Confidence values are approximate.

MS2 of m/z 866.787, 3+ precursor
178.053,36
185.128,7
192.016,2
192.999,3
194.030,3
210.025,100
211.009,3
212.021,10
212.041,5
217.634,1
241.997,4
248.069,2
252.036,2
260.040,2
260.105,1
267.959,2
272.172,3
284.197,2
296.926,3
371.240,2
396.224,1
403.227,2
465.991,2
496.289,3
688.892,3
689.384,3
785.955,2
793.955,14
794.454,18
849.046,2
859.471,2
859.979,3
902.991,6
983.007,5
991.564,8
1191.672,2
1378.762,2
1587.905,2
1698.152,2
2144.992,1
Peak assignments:
272.172 y2
371.240 y3
496.289 y9++
688.892 y13++
793.955 y15++
794.454 y15++ 13C
859.471 y16++
859.979 y16++ 13C
902.991 y17++
983.007 y18++
991.564 y9
1191.672 y11
Proposed peptide: GHRLAVC[Carbamidomethyl]SMPIGQSLPSHSVIVPR (prob. 90%)
Theoretical neutral mass: 2597.3683 Da
Intensity explained: 25%
Cleavages seen: 9 of 23
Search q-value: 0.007
Taxon: Escherichia coli
Precursor neutral mass: 2597.339 Da
Residues whose order the peaks leave open: G1-V6, P10-I11, G12-Q13, S14-L15, P16-I21, P23-R24

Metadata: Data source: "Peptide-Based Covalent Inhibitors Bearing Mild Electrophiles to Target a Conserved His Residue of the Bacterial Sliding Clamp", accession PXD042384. Organism(s): Escherichia coli. The protease here was trypsin. Instrument = Q Exactive.